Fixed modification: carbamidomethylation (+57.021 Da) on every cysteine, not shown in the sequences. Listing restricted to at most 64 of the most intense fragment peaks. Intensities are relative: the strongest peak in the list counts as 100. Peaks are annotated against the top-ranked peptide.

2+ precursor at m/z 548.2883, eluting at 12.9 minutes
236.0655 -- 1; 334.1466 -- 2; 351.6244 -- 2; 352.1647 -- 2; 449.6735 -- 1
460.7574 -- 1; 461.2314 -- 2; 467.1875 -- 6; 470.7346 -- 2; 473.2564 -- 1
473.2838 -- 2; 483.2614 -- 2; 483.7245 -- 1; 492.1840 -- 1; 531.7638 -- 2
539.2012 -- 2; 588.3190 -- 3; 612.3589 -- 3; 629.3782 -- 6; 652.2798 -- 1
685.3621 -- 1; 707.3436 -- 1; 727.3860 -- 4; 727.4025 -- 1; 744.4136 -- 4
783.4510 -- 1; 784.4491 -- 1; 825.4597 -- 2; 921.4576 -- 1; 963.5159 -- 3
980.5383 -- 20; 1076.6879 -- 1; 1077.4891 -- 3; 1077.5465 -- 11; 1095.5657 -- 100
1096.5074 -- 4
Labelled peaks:
  629.3782 y_5
  744.4136 y_6
  980.5383 y_8
  352.1647 b_3
  467.1875 b_4
  652.2798 b_6
  921.4576 b_8
  461.2314 b_8++
  612.3589 y_5-NH3
  727.3860 y_6-NH3
  825.4597 y_7-H2O
  963.5159 y_8-NH3
  334.1466 b_3-H2O
  1095.5657 parent
Leading candidate: DHVDNAIRR
Confidence: very high
PTMs: none
Calculated monoisotopic mass: 1094.5581 Da
Precursor error: +3.6 ppm
Matched intensity: 77%
Cleavages seen: 5 of 8
From protein: PKHD-type hydroxylase CC_0027 (CC_0027, Q9AC39)
Residues: 95-103
Precursor neutral mass: 1094.562 Da
Order taken from the database: H2-V3, N5-A6, I7-R8

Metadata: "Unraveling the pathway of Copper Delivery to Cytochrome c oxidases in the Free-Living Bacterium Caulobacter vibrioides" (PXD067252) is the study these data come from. The origin of the sample is Caulobacter vibrioides NA1000. Sample details: strain: NA1000; material: whole cells. The peptides result from digestion with trypsin. Run on timsTOF Pro.